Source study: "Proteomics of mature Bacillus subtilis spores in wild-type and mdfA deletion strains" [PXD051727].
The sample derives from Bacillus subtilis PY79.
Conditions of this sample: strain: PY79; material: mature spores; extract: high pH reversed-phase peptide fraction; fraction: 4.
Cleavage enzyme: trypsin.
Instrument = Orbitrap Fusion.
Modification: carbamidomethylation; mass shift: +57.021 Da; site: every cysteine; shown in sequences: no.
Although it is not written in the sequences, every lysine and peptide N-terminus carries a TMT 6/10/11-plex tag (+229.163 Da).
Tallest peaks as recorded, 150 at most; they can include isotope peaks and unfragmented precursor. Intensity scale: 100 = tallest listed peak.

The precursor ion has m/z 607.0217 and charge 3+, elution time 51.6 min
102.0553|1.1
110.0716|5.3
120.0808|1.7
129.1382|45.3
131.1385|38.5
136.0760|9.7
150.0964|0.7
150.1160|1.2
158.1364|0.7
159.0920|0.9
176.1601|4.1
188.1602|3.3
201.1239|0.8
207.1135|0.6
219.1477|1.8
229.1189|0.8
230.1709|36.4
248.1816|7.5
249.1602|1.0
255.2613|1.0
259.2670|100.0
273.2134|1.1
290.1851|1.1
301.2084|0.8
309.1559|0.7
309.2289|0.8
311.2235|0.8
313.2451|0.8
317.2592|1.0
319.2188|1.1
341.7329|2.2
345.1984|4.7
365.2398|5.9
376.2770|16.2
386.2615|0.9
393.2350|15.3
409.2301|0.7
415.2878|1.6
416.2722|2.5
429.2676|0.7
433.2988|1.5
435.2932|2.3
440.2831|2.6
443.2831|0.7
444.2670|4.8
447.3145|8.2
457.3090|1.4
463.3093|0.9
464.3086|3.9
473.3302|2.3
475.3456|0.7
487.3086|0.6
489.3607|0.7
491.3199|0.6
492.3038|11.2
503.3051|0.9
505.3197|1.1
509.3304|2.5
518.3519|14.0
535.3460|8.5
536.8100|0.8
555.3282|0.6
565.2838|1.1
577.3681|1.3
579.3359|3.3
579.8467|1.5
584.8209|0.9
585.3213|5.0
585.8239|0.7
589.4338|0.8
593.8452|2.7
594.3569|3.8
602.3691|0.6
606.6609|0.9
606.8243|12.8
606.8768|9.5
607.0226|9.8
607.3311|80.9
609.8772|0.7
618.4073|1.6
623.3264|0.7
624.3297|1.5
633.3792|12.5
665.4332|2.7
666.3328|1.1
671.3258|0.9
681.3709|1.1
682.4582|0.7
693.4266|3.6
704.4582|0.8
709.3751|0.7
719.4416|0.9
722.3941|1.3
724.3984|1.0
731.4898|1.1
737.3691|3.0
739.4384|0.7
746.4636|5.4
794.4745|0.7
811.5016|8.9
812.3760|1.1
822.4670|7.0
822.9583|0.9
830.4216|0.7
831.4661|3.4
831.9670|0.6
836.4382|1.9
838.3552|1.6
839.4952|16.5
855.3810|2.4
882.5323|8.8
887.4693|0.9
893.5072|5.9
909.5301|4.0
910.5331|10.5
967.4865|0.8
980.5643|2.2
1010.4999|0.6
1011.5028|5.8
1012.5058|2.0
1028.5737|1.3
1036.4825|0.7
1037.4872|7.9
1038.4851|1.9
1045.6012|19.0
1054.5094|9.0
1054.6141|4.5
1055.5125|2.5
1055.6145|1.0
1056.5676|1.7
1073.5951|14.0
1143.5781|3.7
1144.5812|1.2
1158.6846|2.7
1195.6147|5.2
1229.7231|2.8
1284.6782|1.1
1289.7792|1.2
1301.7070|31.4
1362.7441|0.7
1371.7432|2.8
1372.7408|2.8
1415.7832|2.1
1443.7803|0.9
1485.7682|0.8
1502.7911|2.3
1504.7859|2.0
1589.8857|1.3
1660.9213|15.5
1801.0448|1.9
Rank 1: ARPGVEAYLN(+0.98)AAK
Est. probability: 99%
Formula: C76[13C]8H137N19[15N]2O23
Calculated monoisotopic mass: 1818.0405 Da
Backbone bonds with an ion: 9 of 12
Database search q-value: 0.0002
Species: Bacillus subtilis
Residues whose order the peaks leave open: P3-E6
Assigned peaks: y(1) +K 376.2770, y(2) +A 447.3145, y(3) +A 518.3519, y(4) +N(+0.98) 633.3792, y(5) +L 746.4636, y(6) +Y 909.5301, y(7) +A 980.5643, y(11) 1362.7441, b(1) +A 301.2084, b(2) +R 457.3090, b(6) 839.4952, b(7) +A 910.5331, b(8) +Y 1073.5951, b(9)++ +L 593.8452, b(10) +N(+0.98) 1301.7070, b(12) +AA 1443.7803, b(12)++ 722.3941, b(2)-NH3 440.2831, b(4)-NH3 594.3569, b(5)-NH3 693.4266, b(6)-NH3 822.4670, b(7)-NH3 893.5072, b(8)-NH3 1056.5676, b(10)-NH3 1284.6782, a(1) 273.2134, a(6) 811.5016, a(8) 1045.6012, a(12) 1415.7832, prec+++ 607.0226, immonium E 102.0553, immonium Y 136.0760, whole tag 230.1709, reporter 129.1382, reporter 131.1385